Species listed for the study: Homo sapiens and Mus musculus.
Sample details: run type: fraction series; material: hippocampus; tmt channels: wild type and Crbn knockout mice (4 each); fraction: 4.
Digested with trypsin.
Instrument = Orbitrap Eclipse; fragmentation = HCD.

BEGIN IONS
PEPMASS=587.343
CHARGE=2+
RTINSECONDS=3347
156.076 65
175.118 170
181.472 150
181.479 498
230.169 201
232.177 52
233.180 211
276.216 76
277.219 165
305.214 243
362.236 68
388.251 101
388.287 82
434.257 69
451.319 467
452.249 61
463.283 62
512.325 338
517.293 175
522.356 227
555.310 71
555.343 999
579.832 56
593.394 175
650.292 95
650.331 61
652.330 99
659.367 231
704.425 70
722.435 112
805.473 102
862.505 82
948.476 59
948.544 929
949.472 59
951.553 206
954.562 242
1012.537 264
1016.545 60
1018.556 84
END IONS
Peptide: (+42.01)-LPAQEAAK(+304.21) (prob. 0.99)
Modified residues: acetylation on the N-terminus and a TMTpro tag on K8 | Elemental formula: C46[13C]7H89N11[15N]2O16 | Theoretical neutral mass: 1172.6726 Da | Share of listed intensity explained: 19%
What each peak is:
m/z 305.214: cleaved tag
m/z 451.319: y1
m/z 452.249: b4
m/z 522.356: y2
m/z 593.394: y3
m/z 652.330: b6
m/z 704.425: y4-H2O
m/z 722.435: y4